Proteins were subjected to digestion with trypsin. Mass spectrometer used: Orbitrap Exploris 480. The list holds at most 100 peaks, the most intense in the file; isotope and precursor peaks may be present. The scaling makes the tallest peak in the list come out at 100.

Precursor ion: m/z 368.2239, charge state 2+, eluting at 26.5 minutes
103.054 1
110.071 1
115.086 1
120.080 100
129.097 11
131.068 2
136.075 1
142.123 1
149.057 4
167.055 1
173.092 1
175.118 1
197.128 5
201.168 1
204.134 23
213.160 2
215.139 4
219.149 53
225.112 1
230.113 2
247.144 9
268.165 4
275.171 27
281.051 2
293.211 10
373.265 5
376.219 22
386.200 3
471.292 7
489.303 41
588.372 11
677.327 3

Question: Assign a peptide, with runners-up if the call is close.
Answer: FVLTAGK
Estimated confidence: 99%

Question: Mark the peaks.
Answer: imm(F) 120.080 | int(TA) 173.092 | int(LT-H2O) 197.128 | y2 204.134 | int(VL) 213.160 | int(LT) 215.139 | a2 219.149 | int(TAG) 230.113 | b2 247.144 | y3 275.171 | y4 376.219 | y5-H2O 471.292 | y5 489.303 | y6 588.372

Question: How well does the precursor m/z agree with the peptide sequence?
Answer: The calculated m/z comes out at 368.2236, for an error of +0.8 ppm.

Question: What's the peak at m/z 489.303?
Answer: m/z 489.303 is labelled y5, which refers to the last 5 residues (LTAGK), charge 1+.

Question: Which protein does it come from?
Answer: Calreticulin (EOD39_8374, A0A662YXR6, Acipenser ruthenus), residues 47 to 53 (not unique: other genes encoding it, 2).

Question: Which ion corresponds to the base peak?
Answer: That's imm(F) at m/z 120.080, in other words the immonium ion of phenylalanine.